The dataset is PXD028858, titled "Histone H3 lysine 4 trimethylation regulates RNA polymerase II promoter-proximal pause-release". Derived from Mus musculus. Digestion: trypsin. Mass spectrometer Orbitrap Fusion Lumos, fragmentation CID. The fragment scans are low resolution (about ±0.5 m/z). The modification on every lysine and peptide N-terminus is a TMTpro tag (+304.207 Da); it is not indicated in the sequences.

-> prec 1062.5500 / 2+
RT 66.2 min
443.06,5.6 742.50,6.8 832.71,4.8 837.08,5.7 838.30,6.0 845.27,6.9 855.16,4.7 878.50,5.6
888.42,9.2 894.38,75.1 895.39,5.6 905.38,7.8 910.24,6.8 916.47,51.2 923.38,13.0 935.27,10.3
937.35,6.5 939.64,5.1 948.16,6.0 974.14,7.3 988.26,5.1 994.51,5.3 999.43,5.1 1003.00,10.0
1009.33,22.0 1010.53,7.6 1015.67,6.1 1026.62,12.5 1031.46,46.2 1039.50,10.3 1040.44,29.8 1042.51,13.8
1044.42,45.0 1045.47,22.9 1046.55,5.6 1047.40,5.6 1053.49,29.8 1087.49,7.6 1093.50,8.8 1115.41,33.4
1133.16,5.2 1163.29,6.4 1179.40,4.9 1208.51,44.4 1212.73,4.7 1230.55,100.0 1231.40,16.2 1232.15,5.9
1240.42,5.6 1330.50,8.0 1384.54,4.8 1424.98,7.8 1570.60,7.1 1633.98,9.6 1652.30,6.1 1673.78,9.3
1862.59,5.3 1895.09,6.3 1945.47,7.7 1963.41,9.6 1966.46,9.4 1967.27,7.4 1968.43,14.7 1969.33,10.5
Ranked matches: not identified